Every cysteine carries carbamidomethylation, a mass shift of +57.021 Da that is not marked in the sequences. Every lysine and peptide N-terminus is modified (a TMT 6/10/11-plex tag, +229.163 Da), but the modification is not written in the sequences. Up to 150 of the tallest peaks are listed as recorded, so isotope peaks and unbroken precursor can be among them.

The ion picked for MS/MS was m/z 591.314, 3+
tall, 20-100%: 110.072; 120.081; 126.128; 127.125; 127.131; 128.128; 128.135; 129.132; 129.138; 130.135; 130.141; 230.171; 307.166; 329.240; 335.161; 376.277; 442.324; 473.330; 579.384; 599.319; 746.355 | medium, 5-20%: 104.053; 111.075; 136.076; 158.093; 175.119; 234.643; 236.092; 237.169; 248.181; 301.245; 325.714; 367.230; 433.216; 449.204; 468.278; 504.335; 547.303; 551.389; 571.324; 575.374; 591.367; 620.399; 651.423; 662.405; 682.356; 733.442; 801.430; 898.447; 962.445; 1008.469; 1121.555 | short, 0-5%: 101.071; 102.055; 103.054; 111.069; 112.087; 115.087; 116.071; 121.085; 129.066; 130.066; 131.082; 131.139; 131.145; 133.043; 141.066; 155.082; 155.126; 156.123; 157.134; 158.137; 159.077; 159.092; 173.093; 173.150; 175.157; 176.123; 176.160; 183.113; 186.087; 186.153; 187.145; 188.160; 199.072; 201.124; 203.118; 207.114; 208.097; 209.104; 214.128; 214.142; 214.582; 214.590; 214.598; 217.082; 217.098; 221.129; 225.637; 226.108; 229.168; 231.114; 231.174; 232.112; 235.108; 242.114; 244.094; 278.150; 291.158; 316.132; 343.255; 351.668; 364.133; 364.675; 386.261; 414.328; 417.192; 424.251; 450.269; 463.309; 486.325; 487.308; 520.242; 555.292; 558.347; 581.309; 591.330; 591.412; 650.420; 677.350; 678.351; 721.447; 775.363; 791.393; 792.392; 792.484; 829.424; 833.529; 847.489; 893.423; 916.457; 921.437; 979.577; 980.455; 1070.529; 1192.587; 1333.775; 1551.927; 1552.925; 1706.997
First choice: HTMM[Oxidation]FSATFPK
Confidence: near certain
Modified residues: oxidation on M4
Chemical formula: C75[13C]8H128N16[15N]2O20S2
Intensity explained: 56%
Cleavages seen: 10 of 10
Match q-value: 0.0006
Precursor neutral mass: 1770.920 Da
Order taken from the database: none
What each peak is: 104.053 = immonium M, 110.072 = immonium H, 111.075 = immonium H 13C, 120.081 = immonium F, 121.085 = immonium F 13C, 126.128 = reporter ion, 127.125 = reporter ion, 127.131 = reporter ion, 128.128 = reporter ion, 128.135 = reporter ion, 129.132 = reporter ion, 129.138 = reporter ion, 130.135 = reporter ion, 130.141 = reporter ion, 131.139 = reporter ion, 131.145 = reporter ion, 225.637 = b2-18^2, 230.171 = tag ion, 231.174 = tag ion 13C, 234.643 = b2^2, 237.169 = y2^2, 291.158 = b3-18^2, 364.675 = b4-18^2, 367.230 = b1, 376.277 = y1, 450.269 = b2-18, 468.278 = b2, 473.330 = y2, 571.324 = a3, 581.309 = b3-18, 599.319 = b3, 620.399 = y3, 682.356 = b4-64, 721.447 = y4, 746.355 = b4, 792.484 = y5, 829.424 = b5-64, 893.423 = b5, 916.457 = b6-64, 962.445 = b6-18, 980.455 = b6

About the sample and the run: Sample source (organism): Homo sapiens. The sample: strain: iPSC line with NKX2-1 GFP and SFTPC tdTomato reporters; material: iPSC-derived alveolar epithelial type 2 cells; genotype: doxycycline-inducible KRAS G12D in AAVS1; extract: whole proteome; tmt mix: doxycycline vs vehicle. Cleavage enzyme: trypsin. Instrument for these spectra: Q Exactive HF-X. Note that fragments of known charge are reported as if singly charged.